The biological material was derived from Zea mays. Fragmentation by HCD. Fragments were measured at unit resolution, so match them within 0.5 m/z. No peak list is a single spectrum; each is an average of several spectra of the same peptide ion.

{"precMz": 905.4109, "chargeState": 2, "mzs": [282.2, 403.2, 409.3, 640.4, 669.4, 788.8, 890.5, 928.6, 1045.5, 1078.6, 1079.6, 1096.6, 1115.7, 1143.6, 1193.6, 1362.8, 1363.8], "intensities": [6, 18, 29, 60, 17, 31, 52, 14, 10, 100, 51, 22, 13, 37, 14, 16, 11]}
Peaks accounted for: 409.3 y3, 1045.5 y9, 928.6 b8, 1096.6 b10-H2O, 640.4 y11++ or a6
Proposed sequence: AVC[Carbamidomethyl]LSHPYSVTADDM[Oxidation]K
Chance of being right: 0.90
Explained intensity: 27%
Species: Zea mays
Residues whose order the peaks leave open: A1-P7, S9-D13, D14-K16